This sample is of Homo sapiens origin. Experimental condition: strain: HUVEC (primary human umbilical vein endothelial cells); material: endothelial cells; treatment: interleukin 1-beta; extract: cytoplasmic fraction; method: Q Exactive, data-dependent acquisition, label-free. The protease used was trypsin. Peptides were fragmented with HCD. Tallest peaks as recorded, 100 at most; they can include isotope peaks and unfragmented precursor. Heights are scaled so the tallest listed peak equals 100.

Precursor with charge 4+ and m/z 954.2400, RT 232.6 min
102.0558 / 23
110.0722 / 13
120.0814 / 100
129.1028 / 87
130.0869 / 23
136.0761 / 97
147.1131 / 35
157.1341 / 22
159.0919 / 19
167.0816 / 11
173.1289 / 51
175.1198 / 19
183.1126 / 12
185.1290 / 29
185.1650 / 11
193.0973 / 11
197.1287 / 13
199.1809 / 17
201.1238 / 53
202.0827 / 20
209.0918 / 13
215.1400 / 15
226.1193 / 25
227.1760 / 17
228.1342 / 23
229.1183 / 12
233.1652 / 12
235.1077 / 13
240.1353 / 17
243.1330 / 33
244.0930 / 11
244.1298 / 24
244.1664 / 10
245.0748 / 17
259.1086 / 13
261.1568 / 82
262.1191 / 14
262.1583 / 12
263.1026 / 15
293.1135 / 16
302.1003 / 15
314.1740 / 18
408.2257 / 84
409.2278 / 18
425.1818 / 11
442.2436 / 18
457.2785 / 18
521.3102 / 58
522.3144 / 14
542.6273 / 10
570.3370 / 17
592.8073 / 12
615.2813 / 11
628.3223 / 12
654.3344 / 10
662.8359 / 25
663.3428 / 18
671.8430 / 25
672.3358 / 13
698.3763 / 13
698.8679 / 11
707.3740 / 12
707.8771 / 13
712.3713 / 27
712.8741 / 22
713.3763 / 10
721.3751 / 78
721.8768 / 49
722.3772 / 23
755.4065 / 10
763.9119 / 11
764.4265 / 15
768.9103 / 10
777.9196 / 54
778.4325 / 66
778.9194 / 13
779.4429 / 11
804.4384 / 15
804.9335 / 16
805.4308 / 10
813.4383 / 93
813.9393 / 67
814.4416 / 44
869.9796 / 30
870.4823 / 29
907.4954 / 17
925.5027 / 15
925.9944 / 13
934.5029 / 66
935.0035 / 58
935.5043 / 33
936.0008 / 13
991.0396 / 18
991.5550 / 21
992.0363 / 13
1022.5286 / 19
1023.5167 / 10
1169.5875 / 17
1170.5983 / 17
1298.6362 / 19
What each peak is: y1 (147.11); y2 (261.16); y3 (408.23); y4 (521.31); y8 (907.50); y9 (1022.53); y10 (1169.59); y11 (1298.64); b2 (229.12); b4 (442.24); b5 (570.34); b11 2+ (592.81); b12 2+ (628.32); b13 2+ (671.84); b14 2+ (721.38); b15 2+ (777.92); b16 2+ (813.44); b16 3+ (542.63); b17 2+ (869.98); b18 2+ (934.50); b19 2+ (991.04); y1-H2O (129.10); y1-NH3 (130.09); y2-NH3 (244.13); b13-H2O 2+ (662.84); b14-H2O 2+ (712.37); b15-H2O 2+ (768.91); b16-H2O 2+ (804.44); b16-NH3 2+ (804.93); b18-H2O 2+ (925.50); a1 (102.06); a2 (201.12); int IA-CO (157.13); int IA (185.13); int LL-CO (199.18); int NS (202.08); int LE-CO (215.14); int LL (227.18); int LN (228.13); int FD-CO (235.11); int LE (243.13); int GDA (244.09); int FN (262.12); int FD (263.10); int YE (293.11); int DEG (302.10); int ALE (314.17); int PPTFGD (615.28); Imm-F (120.08); Imm-Y (136.08); y2 iso1 (262.16); y3 iso1 (409.23); y4 iso1 (522.31); b13-H2O 2+ iso1 (663.34); b14-H2O 2+ iso1 (712.87); b14-H2O 2+ iso2 (713.38); b14 2+ iso1 (721.88); b14 2+ iso2 (722.38); b16-NH3 2+ iso1 (805.43); b16 2+ iso1 (813.94); b16 2+ iso2 (814.44); b17 2+ iso1 (870.48); b18 2+ iso1 (935.00); b18 2+ iso2 (935.50); b18 2+ iso3 (936.00); y10 iso1 (1170.60)
Best candidate: EVGRKPPTFGDASVIALELLNSGYEFDEGSIIFNK via the M+1 peak
Certainty: 0.80
Alternatives: EVGRKPPTFGDASVIALELLN(+0.98)SGYEFDEGSIIFNK (confidence 0.10)
Source protein: ATP synthase F(1) complex subunit gamma, mitochondrial (ATP5F1C, P36542); Protein positions: 155-189; Neutral mass: 3812.931 Da (M+1 peak)